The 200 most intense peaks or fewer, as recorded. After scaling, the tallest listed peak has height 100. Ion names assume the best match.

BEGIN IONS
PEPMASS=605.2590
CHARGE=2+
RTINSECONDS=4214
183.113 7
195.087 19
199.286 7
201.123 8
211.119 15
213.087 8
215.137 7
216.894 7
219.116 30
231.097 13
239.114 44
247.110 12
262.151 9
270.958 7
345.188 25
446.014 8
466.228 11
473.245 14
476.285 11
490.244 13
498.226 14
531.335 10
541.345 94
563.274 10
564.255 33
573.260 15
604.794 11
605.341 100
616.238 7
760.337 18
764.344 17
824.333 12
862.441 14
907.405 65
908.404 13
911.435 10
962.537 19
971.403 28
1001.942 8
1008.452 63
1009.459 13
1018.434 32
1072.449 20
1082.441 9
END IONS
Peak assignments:
  262.15 y2
  824.33 y6
  971.40 y7
  1072.45 y8
  239.11 b2
  345.19 y3-CH4SO
  760.34 y6-CH4SO
  907.41 y7-CH4SO
  1008.45 y8-CH4SO
  211.12 a2
  573.26 parent-CH4SO^2
  908.40 y7-CH4SO+i
  1009.46 y8-CH4SO+i
Suggested sequence: HTFNWDM[Oxidation]SR (99%)
Mods: oxidation on M7 | Elemental formula: C52H72N16O16S | Matched intensity: 37% | Bond coverage: 4 of 8 | Species: Chlorobaculum tepidum | Precursor neutral mass: 1208.503 Da | Order not fixed by the main ion series: N4-M7, S8-R9

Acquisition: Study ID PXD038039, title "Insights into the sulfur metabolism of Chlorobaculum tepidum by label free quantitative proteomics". Sampled organism(s): Chlorobaculum tepidum TLS. Recorded for this sample: material: whole cell lysate; time: 20 hours post incubation. Digestion was done with trypsin. The peptide ions were fragmented by HCD.